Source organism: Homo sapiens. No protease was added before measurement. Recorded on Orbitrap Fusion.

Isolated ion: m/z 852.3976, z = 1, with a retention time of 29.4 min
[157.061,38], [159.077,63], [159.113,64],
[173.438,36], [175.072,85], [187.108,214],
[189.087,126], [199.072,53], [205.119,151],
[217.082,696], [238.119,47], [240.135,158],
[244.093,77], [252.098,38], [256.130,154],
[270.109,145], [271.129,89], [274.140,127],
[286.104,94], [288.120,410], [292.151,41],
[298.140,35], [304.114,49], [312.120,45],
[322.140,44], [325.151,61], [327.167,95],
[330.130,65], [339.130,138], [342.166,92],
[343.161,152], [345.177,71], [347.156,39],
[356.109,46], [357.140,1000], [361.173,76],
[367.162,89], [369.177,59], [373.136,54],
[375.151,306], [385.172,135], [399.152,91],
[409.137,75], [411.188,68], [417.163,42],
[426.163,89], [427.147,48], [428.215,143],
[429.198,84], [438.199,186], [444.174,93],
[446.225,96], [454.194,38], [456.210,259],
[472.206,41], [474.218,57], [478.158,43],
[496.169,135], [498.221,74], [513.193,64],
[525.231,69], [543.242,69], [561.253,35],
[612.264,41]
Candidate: SEASVSSSV
ID confidence: 0.99
Modifications: none | Elemental formula: C33H57N9O17 | Calculated monoisotopic mass: 851.3872 Da | Precursor error: +3.6 ppm | Share of listed intensity explained: 53% | Bonds covered: 6 of 8 | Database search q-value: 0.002 | Observed mass: 851.390 Da
Annotated peaks: 357.140: b4-H2O, 217.082: b2, 288.120: b3, 375.151: b4, 456.210: b5-H2O, 187.108: y2-H2O, 205.119: y2, 274.140: y3-H2O, 189.087: a2, 446.225: a5, 175.072: internal SS, 361.173: y4-H2O, 345.177: internal ASVS, 543.242: b6-H2O, 159.077: internal AS, 474.218: b5, 292.151: y3, 347.156: a4, 157.061: internal SS-H2O, 561.253: b6